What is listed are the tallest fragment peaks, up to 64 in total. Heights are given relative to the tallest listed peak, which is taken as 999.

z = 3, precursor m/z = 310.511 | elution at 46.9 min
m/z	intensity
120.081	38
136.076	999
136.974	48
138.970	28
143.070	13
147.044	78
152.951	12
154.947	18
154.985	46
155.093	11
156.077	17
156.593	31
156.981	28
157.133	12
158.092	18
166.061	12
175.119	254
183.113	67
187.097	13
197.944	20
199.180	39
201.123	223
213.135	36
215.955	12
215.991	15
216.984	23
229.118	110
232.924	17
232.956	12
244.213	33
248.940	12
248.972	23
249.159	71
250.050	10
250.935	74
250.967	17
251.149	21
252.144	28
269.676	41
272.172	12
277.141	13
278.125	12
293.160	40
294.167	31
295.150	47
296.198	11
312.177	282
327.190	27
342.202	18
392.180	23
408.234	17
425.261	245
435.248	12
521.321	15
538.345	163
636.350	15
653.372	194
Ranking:
* YLDLIHR (0.75)
* YLDLLHR (0.25)
Annotation for the first candidate: 136.076 -> Imm-Y, 312.177 -> y2, 175.119 -> y1, 425.261 -> y3, 201.123 -> int LD-CO, 653.372 -> y5, 538.345 -> y4, 229.118 -> int LD, 249.159 -> a2, 295.150 -> y2-NH3, 269.676 -> y4^2, 213.135 -> y3^2, 156.593 -> y2^2, 294.167 -> y2-H2O, 327.190 -> y5^2, 392.180 -> b3, 251.149 -> int IH, 158.092 -> y1-NH3, 342.202 -> int LDL, 408.234 -> y3-NH3, 636.350 -> y5-NH3, 521.321 -> y4-NH3

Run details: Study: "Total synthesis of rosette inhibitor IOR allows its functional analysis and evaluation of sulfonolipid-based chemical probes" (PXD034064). Protease used: trypsin.